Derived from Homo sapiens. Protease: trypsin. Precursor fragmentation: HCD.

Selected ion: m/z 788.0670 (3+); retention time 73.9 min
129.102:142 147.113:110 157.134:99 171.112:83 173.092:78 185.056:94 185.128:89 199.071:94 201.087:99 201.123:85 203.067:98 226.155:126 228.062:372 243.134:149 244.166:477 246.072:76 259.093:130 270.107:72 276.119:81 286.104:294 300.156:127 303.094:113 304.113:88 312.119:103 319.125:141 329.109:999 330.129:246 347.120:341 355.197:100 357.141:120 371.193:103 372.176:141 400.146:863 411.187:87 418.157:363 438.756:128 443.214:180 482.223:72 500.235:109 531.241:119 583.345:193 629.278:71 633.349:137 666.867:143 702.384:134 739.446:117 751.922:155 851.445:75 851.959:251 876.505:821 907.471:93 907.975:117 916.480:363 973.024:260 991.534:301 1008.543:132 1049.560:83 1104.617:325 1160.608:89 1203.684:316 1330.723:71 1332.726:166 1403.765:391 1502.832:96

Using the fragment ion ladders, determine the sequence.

Since the precursor at m/z 788.0670 has charge 3+, its neutral mass is 2361.179 Da.

For the y series, read from the C-terminus and start from water plus a proton (19.018):
y1 147.113: +128.095 = K
y2 244.166: +97.053 = P
y(n) 583.345: +339.179 = an open gap
y(n) 739.446: +156.101 = R
y(n) 876.505: +137.059 = H
y(n) 991.534: +115.029 = D
y(n) 1104.617: +113.083 = L/I
y(n) 1203.684: +99.067 = V
y(n) 1332.726: +129.042 = E
y(n) 1403.765: +71.039 = A
y(n) 1502.832: +99.067 = V
What remains between the final y ion and the whole peptide (MH+)? 859.35 = an open gap

b-ion series, N-terminus onward, starting at 1.007 (a proton):
b2 246.072: +245.065 = a gap, perhaps M + N
b3 347.120: +101.048 = T
b4 418.157: +71.037 = A
b5 531.241: +113.084 = L/I

From b 531.241, y 1502.832 and the neutral mass: 329.12 = an open gap

Reading, N- to C-terminus: <245.065>TAL<329.12>VAEVLDHR<339.179>PK (unresolved stretches are given as masses). L stands for leucine or isoleucine, which have the same mass.

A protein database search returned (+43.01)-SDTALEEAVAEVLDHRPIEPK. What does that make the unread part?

245.065: (+43.01)-SD, 245.065 by calculation
329.12: EEA, 329.122 by calculation
339.179: PIE, 339.179 by calculation
Calculated mass 2361.181 Da; observed 2361.179 Da.

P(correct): 0.99
Explained peaks: y_1-H2O = 129.102 | y_1 = 147.113 | internal-AL-CO = 157.134 | internal-AV = 171.112 | internal-TA = 173.092 | internal-AL = 185.128 | internal-EA = 201.087 | y_2-H2O = 226.155 | b_2-H2O = 228.062 | internal-LE = 243.134 | y_2 = 244.166 | b_2 = 246.072 | internal-EE = 259.093 | internal-EAV = 300.156 | internal-EEA-H2O = 312.119 | a_3 = 319.125 | b_3-H2O = 329.109 | internal-EEA = 330.129 | b_3 = 347.120 | y_3-H2O = 355.197 | internal-EAVA = 371.193 | internal-LEE = 372.176 | b_4-H2O = 400.146 | b_4 = 418.157 | y_7(2+) = 438.756 | internal-ALEE = 443.214 | b_5 = 531.241 | y_5 = 583.345 | y_11(2+) = 666.867 | y_12(2+) = 702.384 | y_6 = 739.446 | y_13(2+) = 751.922 | y_15(2+) = 851.959 | y_7 = 876.505 | y_16-H2O(2+) = 907.471 | y_16-NH3(2+) = 907.975 | y_16(2+) = 916.480 | y_17(2+) = 973.024 | y_8 = 991.534 | y_18(2+) = 1008.543 | y_9 = 1104.617 | y_10 = 1203.684 | y_11 = 1332.726 | y_12 = 1403.765 | y_13 = 1502.832